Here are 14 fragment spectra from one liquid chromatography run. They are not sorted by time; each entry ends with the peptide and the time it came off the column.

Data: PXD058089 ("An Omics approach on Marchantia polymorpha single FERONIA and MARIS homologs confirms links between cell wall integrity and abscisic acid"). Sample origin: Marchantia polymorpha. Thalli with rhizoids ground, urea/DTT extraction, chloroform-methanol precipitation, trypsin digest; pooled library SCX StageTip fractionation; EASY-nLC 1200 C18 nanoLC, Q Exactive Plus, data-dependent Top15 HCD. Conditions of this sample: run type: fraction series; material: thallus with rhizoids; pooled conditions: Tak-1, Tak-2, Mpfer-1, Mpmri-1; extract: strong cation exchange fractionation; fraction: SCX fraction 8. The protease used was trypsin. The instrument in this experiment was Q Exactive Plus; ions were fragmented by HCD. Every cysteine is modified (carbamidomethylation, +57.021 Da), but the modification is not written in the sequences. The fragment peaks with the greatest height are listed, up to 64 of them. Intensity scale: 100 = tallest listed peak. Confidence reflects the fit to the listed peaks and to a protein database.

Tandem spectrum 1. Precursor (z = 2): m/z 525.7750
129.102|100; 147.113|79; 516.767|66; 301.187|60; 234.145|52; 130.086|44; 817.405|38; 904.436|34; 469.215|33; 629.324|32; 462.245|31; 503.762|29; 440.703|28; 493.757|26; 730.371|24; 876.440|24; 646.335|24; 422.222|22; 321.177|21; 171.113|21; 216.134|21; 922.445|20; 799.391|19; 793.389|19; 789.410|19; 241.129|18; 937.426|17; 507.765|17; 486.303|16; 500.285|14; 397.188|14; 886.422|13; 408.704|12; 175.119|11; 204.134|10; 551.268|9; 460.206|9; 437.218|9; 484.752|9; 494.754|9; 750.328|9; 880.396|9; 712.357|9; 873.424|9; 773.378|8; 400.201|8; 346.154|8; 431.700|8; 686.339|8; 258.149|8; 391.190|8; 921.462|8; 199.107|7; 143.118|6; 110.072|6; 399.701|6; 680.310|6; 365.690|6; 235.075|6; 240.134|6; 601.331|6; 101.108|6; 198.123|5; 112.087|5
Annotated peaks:
y1 +K 147.113
y2 +S 234.145
y3 +S 321.177
y4 +T 422.222
y5 +E 551.268
y6 +E 680.310
y7 +L 793.389
b4 500.285
b5 +E 629.324
b6 +T 730.371
b6++ 365.690
b7 +S 817.405
b8 +S 904.436
y1-H2O 129.102
y1-NH3 130.086
y2-H2O 216.134
b2-NH3 241.129
b6-H2O 712.357
b7-H2O 799.391
b7-H2O++ 400.201
b8-H2O 886.422
a5 601.331
a7 789.410
a8 876.440
parent-H2O++ 516.767
imm(K) 101.108
imm(R-NH3) 112.087
Sequences that fit: {"TRLEETSSK": 0.99}
RT (min): 6.0

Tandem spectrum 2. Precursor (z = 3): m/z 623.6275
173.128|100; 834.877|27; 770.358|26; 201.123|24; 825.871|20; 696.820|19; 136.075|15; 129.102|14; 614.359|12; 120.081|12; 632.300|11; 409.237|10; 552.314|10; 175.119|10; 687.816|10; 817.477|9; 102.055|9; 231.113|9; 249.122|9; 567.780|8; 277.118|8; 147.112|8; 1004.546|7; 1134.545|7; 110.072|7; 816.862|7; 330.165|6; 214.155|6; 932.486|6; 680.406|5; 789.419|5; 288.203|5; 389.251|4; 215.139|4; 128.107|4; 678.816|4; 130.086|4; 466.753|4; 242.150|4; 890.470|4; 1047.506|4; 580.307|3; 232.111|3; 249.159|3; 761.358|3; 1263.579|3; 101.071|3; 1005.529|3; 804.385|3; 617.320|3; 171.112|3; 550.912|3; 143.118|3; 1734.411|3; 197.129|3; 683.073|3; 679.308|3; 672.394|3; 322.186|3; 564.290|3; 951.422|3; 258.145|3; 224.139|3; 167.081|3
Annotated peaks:
y1 +R 175.119
y2 +L 288.203
y3 +T 389.251
y4 +Y 552.314
y5 +K 680.406
y6 +H 817.477
y6++ 409.237
y7 +D 932.486
y7++ 466.753
y8 +D 1047.506
y9 +S 1134.545
y9++ 567.780
y10 +E 1263.579
y10++ 632.300
y11++ +E 696.820
y12++ +F 770.358
y13++ +E 834.877
b2 +SI 201.123
b3 +E 330.165
y11-H2O++ 687.816
y12-H2O++ 761.358
y13-H2O++ 825.871
a2 173.128
int. TL-H2O 197.129
int. TL 215.139
int. EF-CO 249.122
int. EF 277.118
imm(E) 102.055
imm(H) 110.072
imm(F) 120.081
imm(Y) 136.075
Sequences that fit: {"SIEFEESDDHKYTLR": 0.99}
RT (min): 55.3

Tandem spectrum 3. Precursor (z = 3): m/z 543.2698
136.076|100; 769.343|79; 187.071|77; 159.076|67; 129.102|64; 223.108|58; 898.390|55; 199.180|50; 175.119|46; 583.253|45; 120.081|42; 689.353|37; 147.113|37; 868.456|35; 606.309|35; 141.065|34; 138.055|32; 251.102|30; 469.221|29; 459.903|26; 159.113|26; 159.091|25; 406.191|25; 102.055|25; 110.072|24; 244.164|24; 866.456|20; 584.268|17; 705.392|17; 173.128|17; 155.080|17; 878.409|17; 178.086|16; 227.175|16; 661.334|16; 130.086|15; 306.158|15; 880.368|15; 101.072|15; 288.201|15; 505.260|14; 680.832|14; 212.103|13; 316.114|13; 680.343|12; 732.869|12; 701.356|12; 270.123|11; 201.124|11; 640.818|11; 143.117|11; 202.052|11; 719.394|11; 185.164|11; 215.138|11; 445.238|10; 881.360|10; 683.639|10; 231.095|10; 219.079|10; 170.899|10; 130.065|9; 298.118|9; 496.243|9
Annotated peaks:
y1 +K 147.113
y4 +GSD 406.191
y5 +V 505.260
y6 +T 606.309
y7 +I 719.394
y8 +F 866.456
y13++ 689.353
y13+++ 459.903
y14++ +S 732.869
b2 +YS 251.102
y1-H2O 129.102
y1-NH3 130.086
y13-H2O++ 680.343
a2 223.108
imm(F) 120.081
imm(Y) 136.076
Sequences that fit: {"YSPDGNKFITVGSDK": 0.99}
Probably mixed in: GEEWNYMR (2+), giving y1 175.119, b2 187.071, y2 306.158, b3 316.114, y3 469.221, y5 769.343, y6 898.390
RT (min): 53.2

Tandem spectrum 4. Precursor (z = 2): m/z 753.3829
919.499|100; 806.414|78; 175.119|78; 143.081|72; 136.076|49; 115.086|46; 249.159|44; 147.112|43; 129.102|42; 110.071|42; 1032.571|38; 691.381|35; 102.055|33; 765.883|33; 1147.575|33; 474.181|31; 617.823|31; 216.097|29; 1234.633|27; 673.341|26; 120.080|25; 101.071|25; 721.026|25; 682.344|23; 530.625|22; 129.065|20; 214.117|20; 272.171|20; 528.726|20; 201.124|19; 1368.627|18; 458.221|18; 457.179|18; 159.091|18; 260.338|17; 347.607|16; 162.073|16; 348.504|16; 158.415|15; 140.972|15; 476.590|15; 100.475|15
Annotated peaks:
y1 +R 175.119
y5 691.381
y6 +D 806.414
y7 +L 919.499
y8 +L 1032.571
y10 +SD 1234.633
y10++ 617.823
y11++ +E 682.344
b2 +AA 143.081
b5 +ESD 474.181
y11-H2O++ 673.341
a2 115.086
imm(E) 102.055
imm(W) 159.091
Sequences that fit: {"AAESDLLDTTWKR": 0.99}
RT (min): 66.1

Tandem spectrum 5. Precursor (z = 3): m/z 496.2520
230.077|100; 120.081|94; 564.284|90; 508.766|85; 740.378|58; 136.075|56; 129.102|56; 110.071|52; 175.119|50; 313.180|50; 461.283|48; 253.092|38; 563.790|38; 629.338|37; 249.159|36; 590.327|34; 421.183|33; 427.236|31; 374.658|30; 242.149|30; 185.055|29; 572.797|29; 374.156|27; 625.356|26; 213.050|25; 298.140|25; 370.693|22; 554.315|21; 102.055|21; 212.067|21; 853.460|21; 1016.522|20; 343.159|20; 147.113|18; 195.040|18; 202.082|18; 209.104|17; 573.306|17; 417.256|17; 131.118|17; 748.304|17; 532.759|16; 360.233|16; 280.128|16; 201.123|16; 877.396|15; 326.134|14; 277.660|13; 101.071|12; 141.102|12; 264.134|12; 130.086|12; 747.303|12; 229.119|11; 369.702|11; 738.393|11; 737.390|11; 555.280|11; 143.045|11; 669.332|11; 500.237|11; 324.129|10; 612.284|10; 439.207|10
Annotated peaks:
y1 +K 147.113
y3 +NR 417.256
y4 +H 554.315
y4++ 277.660
y5 +A 625.356
y5++ 313.180
y6 +D 740.378
y6++ 370.693
y7 +I 853.460
y7++ 427.236
y8 +Y 1016.522
y8++ 508.766
y9++ +Q 572.797
y10++ +L 629.338
b2 +DN 230.077
b3 +L 343.159
y1-H2O 129.102
y1-NH3 130.086
y9-H2O++ 563.790
y9-NH3++ 564.284
b2-H2O 212.067
b2-NH3 213.050
b3-NH3 326.134
a2 202.082
int. ID-CO 201.123
int. AH 209.104
int. ID 229.119
int. LQ 242.149
int. DAH 324.129
imm(Q) 101.071
imm(H) 110.071
imm(Y) 136.075
Sequences that fit: {"DNLQYIDAHNRK": 0.99}
RT (min): 31.8

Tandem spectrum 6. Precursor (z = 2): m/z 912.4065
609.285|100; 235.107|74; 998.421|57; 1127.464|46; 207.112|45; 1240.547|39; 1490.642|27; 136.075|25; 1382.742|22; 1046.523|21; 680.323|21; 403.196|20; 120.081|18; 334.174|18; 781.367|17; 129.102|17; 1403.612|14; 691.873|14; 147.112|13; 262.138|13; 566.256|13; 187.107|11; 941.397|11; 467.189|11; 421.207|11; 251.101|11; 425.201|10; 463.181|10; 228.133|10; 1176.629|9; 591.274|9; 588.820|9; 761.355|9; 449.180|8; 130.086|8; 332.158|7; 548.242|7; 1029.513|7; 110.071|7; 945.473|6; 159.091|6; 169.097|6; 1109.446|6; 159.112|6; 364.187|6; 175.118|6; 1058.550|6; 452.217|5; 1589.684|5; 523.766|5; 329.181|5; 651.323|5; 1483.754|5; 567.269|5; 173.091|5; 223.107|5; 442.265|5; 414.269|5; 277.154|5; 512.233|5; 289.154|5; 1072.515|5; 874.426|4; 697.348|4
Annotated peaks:
y1 +K 147.112
y2 +D 262.138
y3 +Y 425.201
y4 +S 512.233
y5 +P 609.285
y6 +A 680.323
y7 +T 781.367
y8 +C 941.397
y9 +G 998.421
y10 +E 1127.464
y11 +L 1240.547
y12 +Y 1403.612
y13 +S 1490.642
b2 +SF 235.107
b3 +V 334.174
b4 +S 421.207
b6 +YL 697.348
y1-H2O 129.102
y1-NH3 130.086
y5-H2O 591.274
y10-H2O 1109.446
b4-H2O 403.196
b5-H2O 566.256
a2 207.112
int. VS-CO 159.112
int. AP 169.097
int. TA 173.091
int. VS 187.107
int. SY-CO 223.107
int. SY 251.101
int. YL 277.154
int. SYL 364.187
int. PSYD 463.181
imm(F) 120.081
imm(Y) 136.075
Sequences that fit: {"SFVSYLEGCTAPSYDK": 0.90}
RT (min): 82.5

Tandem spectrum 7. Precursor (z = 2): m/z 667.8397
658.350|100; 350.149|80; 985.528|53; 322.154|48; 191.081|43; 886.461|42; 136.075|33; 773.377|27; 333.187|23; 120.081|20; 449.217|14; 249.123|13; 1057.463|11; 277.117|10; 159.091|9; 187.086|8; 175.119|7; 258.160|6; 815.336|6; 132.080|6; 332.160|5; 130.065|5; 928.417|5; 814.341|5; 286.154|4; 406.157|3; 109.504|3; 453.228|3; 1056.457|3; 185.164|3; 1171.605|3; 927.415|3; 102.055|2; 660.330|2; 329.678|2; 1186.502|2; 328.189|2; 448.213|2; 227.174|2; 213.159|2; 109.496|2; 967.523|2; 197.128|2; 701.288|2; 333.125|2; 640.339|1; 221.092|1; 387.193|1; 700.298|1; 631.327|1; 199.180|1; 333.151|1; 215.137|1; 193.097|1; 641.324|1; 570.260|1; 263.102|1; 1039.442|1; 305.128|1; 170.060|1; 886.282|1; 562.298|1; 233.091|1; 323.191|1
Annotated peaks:
y1 +R 175.119
y3 +GT 333.187
y4 +D 448.213
y6 +PI 658.350
y6++ 329.678
y7 +D 773.377
y7++ 387.193
y8 +L 886.461
y9 +V 985.528
y10 +W 1171.605
b2 +YW 350.149
b3 +V 449.217
b4 +L 562.298
y6-H2O 640.339
y6-NH3 641.324
y9-H2O 967.523
a2 322.154
int. VL-CO 185.164
int. VL 213.159
int. WV-CO 258.160
int. WV 286.154
imm(Y) 136.075
imm(W) 159.091
Sequences that fit: {"YWVLDPIDGTR": 0.99}
RT (min): 84.7

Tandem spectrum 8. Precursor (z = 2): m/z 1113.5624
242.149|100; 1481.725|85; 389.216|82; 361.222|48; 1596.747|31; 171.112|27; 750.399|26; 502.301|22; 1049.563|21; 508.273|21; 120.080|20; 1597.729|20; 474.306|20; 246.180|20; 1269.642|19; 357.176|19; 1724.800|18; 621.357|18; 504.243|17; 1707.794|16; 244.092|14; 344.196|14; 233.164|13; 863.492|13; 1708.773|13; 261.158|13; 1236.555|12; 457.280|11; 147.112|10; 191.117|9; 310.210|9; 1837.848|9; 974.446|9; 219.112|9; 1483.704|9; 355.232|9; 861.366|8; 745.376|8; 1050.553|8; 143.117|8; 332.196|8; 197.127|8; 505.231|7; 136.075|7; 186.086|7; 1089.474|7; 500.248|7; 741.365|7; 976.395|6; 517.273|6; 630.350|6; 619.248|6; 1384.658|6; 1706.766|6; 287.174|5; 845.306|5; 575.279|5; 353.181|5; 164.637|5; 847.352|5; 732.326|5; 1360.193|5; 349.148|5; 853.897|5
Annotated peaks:
y1 +K 147.112
y2 +V 246.180
y4 +FD 508.273
y5 +I 621.357
y6 +E 750.399
y8 +WI 1049.563
y10 +GY 1269.642
y11 +D 1384.658
y12 +P 1481.725
y12++ 741.365
y13 +D 1596.747
y14 +Q 1724.800
b2 +GL 171.112
b3 +A 242.149
b4 +F 389.216
b5 +I 502.301
b7 +QD 745.376
y14-NH3 1707.794
y14-H2O++ 853.897
a2 143.117
a4 361.222
a5 474.306
int. AF-CO 191.117
int. AF 219.112
int. FI-CO 233.164
int. QD 244.092
int. FI 261.158
int. LAF 332.196
int. IQD 357.176
int. FIQD 504.243
int. PDGYW 619.248
int. PDGYWI 732.326
imm(F) 120.080
imm(Y) 136.075
Sequences that fit: {"GLAFIQDPDGYWIEIFDVK": 0.99}
RT (min): 99.1

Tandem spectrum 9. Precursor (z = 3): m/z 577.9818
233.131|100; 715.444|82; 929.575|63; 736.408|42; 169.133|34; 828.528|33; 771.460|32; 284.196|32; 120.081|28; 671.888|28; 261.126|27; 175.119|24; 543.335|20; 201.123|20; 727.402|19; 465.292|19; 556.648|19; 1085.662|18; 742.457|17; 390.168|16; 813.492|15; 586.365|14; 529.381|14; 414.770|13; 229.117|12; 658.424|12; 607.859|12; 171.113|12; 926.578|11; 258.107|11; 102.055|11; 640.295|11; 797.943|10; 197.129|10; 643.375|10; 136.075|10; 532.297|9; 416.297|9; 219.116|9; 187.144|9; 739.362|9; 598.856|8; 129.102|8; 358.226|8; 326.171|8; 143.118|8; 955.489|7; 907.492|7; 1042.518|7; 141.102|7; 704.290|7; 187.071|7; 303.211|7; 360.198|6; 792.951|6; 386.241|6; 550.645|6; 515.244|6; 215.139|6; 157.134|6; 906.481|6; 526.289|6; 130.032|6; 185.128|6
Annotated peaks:
y1 +R 175.119
y2 +K 303.211
y3 +L 416.297
y4 +L 529.381
y5 +E 658.424
y6 +G 715.444
y6++ 358.226
y7 +L 828.528
y7++ 414.770
y8 +T 929.575
y8++ 465.292
y10 +GV 1085.662
y10++ 543.335
y11++ +E 607.859
y12++ +A 643.375
y13++ +G 671.888
y14++ +E 736.408
y15++ +I 792.951
b2 +M(ox)I 261.126
b3 +E 390.168
b7 704.290
y11-H2O++ 598.856
y14-H2O++ 727.402
b2-CH4SO 197.129
b3-CH4SO 326.171
b7-CH4SO 640.295
b8-CH4SO 739.362
a2 233.131
parent-CH4SO+++ 556.648
int. LG-CO 143.118
int. LG 171.113
int. EG 187.071
int. TL-CO 187.144
int. VT 201.123
int. TL 215.139
int. EGA 258.107
imm(E) 102.055
Sequences that fit: {"M(ox)IEGAEGVTLGELLKR": 0.99}
RT (min): 80.6

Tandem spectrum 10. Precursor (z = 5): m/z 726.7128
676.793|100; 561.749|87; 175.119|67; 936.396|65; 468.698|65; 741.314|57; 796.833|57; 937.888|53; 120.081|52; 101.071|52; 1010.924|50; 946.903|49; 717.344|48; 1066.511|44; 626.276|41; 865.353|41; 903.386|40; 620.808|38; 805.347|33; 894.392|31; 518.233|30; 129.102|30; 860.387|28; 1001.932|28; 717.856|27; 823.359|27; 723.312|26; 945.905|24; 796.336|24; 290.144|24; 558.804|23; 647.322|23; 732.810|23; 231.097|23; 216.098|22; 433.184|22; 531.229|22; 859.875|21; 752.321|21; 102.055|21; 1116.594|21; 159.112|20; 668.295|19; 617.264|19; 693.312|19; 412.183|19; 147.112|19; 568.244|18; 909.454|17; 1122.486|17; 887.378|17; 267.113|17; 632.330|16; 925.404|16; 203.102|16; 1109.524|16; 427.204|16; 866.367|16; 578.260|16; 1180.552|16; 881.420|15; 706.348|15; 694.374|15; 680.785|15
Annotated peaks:
y1 +R 175.119
y2 +D 290.144
y3 +H 427.204
y5 +EH 693.312
y7 +GD 865.353
y7++ 433.184
y8 +A 936.396
y8++ 468.698
y9++ +V 518.233
y10 +S 1122.486
y10++ 561.749
y11++ +E 626.276
y12++ +T 676.793
y13++ +E 741.314
y14++ +Q 805.347
y23+++ 887.378
b7 752.321
b8 +A 823.359
b8++ 412.183
b11++ +FNA 578.260
b15++ 859.875
b16++ +S 903.386
b17++ +S 946.903
b18++ +Q 1010.924
y11-H2O++ 617.264
y13-NH3++ 732.810
y14-H2O++ 796.336
y14-NH3++ 796.833
b16-H2O++ 894.392
b17-H2O++ 937.888
b18-H2O++ 1001.932
parent-NH3^5 723.312
int. ET-CO 203.102
int. SQ 216.098
int. ET 231.097
imm(Q) 101.071
imm(E) 102.055
imm(F) 120.081
Sequences that fit: {"SPDSHDIAFNAYRDESSQQETESVAGDEHHDR": 0.99}
RT (min): 54.5

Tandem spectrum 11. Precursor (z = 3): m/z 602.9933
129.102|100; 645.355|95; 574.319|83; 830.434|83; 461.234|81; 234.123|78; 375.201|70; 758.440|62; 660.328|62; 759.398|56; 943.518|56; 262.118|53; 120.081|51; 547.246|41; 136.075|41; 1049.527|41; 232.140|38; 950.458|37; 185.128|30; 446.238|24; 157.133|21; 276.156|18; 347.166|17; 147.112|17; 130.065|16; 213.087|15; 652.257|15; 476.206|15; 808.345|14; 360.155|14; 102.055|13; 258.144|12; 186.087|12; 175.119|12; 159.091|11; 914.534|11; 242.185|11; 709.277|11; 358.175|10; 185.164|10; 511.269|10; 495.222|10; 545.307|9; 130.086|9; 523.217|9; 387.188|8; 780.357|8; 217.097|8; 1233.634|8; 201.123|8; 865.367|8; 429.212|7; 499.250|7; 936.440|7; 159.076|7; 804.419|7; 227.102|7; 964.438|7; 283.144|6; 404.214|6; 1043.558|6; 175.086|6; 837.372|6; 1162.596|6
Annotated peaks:
y1 +K 147.112
y2 +E 276.156
y3 +Q 404.214
y4 +G 461.234
y5 +L 574.319
y6 +A 645.355
y7 +L 758.440
y9 +GV 914.534
b2 +IK 242.185
b8 950.458
b9 +V 1049.527
y1-H2O 129.102
y1-NH3 130.086
y2-H2O 258.144
y3-NH3 387.188
int. PDF 360.155
int. PDFY 523.217
int. PDFYE 652.257
int. PDFYEG 709.277
imm(E) 102.055
imm(F) 120.081
imm(Y) 136.075
Sequences that fit: {"IKPDFYEGVLALGQEK": 0.99}
RT (min): 82.9

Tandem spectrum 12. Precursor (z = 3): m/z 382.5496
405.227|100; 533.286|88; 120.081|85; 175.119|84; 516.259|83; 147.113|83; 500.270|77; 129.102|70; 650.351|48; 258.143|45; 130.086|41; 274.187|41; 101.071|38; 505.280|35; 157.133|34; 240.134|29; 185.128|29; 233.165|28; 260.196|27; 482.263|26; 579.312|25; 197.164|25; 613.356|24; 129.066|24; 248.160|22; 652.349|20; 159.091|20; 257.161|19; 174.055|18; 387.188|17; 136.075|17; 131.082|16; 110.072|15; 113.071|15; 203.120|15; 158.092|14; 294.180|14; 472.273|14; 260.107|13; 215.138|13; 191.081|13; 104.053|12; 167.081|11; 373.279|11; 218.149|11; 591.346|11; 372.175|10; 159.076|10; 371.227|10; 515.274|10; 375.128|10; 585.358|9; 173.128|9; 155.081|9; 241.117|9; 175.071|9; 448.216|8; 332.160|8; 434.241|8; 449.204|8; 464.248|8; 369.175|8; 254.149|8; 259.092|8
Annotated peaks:
y1 +R 175.119
y2 +V 274.187
y3 +M 405.227
y3++ 203.120
y4 +Q 533.286
b2 +KE 258.143
b3 +E 387.188
b4 +L 500.270
b5 +L 613.356
y1-NH3 158.092
y2-NH3 257.161
y4-H2O 515.274
y4-NH3 516.259
b2-H2O 240.134
b2-NH3 241.117
b3-H2O 369.175
b4-H2O 482.263
a4 472.273
a5 585.358
int. EE 259.092
int. QM 260.107
int. EEL 372.175
imm(Q) 101.071
imm(M) 104.053
Sequences that fit: {"KEELLQMVR": 0.99}
RT (min): 55.7

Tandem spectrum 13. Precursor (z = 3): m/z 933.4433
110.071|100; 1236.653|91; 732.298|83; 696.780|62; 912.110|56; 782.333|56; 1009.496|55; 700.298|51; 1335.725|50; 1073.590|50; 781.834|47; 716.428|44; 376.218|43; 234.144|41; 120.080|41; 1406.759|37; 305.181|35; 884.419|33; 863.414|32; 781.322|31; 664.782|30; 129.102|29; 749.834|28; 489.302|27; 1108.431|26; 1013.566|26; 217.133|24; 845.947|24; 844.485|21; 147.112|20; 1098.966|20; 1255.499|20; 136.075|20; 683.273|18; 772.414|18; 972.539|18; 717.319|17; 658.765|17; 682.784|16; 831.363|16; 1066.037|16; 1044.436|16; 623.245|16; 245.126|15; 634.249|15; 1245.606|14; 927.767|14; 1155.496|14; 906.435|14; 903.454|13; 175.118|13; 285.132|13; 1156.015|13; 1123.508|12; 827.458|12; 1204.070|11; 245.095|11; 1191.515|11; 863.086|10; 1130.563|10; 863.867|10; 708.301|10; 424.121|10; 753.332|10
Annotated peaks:
y1 +K 147.112
y2 +S 234.144
y3 +A 305.181
y4 +A 376.218
y5 +L 489.302
y8 +GGI 716.428
y9 +Q 844.485
y10 +Q 972.539
y11 +T 1073.590
y12 +Y 1236.653
y13 +V 1335.725
y14 +A 1406.759
y15++ +H 772.414
y16++ +F 845.947
y17++ +D 903.454
y19++ +PD 1009.496
y20++ +L 1066.037
y21++ +E 1130.563
y22++ +M(ox) 1204.070
y24+++ +PM(ox) 884.419
b2 +FP 245.126
b6 781.322
b9 +PDD 1108.431
b10 +F 1255.499
b11++ +H 696.780
b12++ +A 732.298
b13++ +V 781.834
b19++ 1098.966
y1-H2O 129.102
y9-NH3 827.458
b9-CH4SO 1044.436
a2 217.133
a6 753.332
parent-CH4SO+++ 912.110
parent-NH3+++ 927.767
int. PM(ox) 245.095
int. FH 285.132
int. M(ox)M(ox)E 424.121
int. PDDFHA 683.273
imm(H) 110.071
imm(F) 120.080
imm(Y) 136.075
b13++ iso1 782.333
Sequences that fit: {"FPM(ox)M(ox)ELPDDFHAVYTQQGGILAASK": 0.98}
RT (min): 83.8

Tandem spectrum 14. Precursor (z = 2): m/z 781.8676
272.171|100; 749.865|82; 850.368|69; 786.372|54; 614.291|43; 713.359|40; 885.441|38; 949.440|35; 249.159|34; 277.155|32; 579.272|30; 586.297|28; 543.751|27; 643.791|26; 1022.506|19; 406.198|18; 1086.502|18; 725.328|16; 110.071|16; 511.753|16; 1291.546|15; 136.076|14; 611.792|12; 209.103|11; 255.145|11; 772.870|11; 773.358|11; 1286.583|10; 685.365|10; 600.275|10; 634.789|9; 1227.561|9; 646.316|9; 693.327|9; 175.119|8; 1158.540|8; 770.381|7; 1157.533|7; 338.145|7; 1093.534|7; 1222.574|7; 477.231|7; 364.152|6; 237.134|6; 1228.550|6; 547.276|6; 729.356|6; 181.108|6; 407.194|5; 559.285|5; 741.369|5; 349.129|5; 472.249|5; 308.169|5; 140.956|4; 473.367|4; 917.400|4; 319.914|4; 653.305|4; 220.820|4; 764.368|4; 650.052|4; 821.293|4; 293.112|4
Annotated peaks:
y1 +R 175.119
y2 +P 272.171
y4 +AE 472.249
y5 +S 559.285
y6 +S 646.316
y8 +GM(ox) 850.368
y9 +V 949.440
y10 +H 1086.502
y10++ 543.751
y11 +A 1157.533
y11++ 579.272
y12 +E 1286.583
y12++ 643.791
y13++ +Y 725.328
b2 +IY 277.155
b3 +E 406.198
b4 +A 477.231
b5 +H 614.291
b6 +V 713.359
b7 +G 770.381
b12 1291.546
y2-NH3 255.145
y7-CH4SO 729.356
y8-CH4SO 786.372
y9-CH4SO 885.441
y10-CH4SO++ 511.753
y11-CH4SO 1093.534
y12-CH4SO 1222.574
y12-CH4SO++ 611.792
y12-H2O++ 634.789
y13-CH4SO++ 693.327
b12-CH4SO 1227.561
a2 249.159
a5 586.297
a6 685.365
parent-CH4SO++ 749.865
parent-H2O++ 772.870
parent-NH3++ 773.358
int. AH-CO 181.108
int. AH 209.103
int. HV 237.134
int. YE 293.112
int. AHV 308.169
int. EAH 338.145
int. YEA 364.152
imm(H) 110.071
imm(Y) 136.076
y11 iso1 1158.540
Sequences that fit: {"IYEAHVGM(ox)SSAEPR": 0.99}
RT (min): 32.6